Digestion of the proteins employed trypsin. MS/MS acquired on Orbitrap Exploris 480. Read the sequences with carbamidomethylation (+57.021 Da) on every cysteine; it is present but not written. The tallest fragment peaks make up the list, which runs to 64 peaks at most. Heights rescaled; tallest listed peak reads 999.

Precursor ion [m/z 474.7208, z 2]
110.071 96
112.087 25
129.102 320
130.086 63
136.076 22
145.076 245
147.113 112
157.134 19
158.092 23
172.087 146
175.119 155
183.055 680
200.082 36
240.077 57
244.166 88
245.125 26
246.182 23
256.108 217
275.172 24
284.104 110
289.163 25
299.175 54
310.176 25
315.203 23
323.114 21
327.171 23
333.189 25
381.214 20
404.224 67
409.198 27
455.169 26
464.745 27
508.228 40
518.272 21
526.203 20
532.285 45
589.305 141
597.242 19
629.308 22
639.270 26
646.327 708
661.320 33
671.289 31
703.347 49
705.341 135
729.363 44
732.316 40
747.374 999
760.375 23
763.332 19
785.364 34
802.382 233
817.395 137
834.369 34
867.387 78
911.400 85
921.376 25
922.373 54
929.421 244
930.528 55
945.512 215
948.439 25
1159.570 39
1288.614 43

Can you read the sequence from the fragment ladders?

Converting the precursor at m/z 474.7208 (2+) to neutral mass gives 947.427 Da.

y series, C-terminal end first, starting from the mass of water plus a proton (19.018):
y1 147.113: +128.095 = K
y2 310.176: +163.063 = Y
y3 381.214: +71.038 = A
y4 518.272: +137.058 = H
y5 646.327: +128.055 = Q
y6 760.375: +114.048 = N
y7 817.395: +57.020 = G
What is left from the last y ion to MH+: 131.04 = M

Peptide matched to the spectrum: MGNQHAYK, computed mass 947.428 Da.

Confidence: 99%
Peak annotations:
  110.071 Imm-H
  129.102 y1-H2O
  130.086 y1-NH3
  136.076 Imm-Y
  147.113 y1
  310.176 y2
  381.214 y3
  409.198 y7++
  518.272 y4
  629.308 y5-NH3
  639.270 b6
  646.327 y5
  760.375 y6
  817.395 y7
  948.439 parent